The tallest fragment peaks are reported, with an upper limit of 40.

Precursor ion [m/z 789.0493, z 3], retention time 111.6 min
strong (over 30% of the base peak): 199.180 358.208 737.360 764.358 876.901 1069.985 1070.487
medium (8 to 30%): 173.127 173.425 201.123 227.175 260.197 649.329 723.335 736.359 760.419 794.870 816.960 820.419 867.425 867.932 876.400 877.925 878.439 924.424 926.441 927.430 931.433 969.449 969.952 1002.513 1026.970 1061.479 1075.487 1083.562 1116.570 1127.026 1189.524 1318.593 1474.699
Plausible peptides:
  LLSNSVYDGVKDFYDGSFPGGK 90%
PTMs: none | Molecular formula: C108H157N25O35 | Monoisotopic mass: 2364.1274 Da | Precursor error: -0.6 ppm | Explained intensity: 68% | Bond coverage: 10 of 21 | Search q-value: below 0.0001 | Observed mass: 2364.126 Da | Order taken from the database: S3-N4, S5-V6, G9-K11, D12-F13, G16-F18, P19-K22
Assignments: y20 2+ iso1 at 1070.487, a2 at 199.180, y4 at 358.208, y20 2+ at 1069.985, y14 2+ at 737.360, y16 2+ iso1 at 876.901, y8 at 764.358, y7 at 649.329, y16 2+ at 876.400, y18 2+ iso1 at 969.952, y20-NH3 2+ at 1061.479, b2 at 227.175, y9 at 927.430, y18 2+ at 969.449, int(LS) at 201.123, y15 2+ at 794.870, int(LS-CO) at 173.127, y11 at 1189.524

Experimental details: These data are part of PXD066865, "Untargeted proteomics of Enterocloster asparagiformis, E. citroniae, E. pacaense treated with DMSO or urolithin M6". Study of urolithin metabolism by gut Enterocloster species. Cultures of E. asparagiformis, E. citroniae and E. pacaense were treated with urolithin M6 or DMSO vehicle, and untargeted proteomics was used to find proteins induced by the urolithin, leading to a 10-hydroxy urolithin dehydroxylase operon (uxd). The sample: material: cell lysate; treatment: vehicle (DMSO); time: 4 h. Protease: trypsin. Spectrometer: Orbitrap Fusion.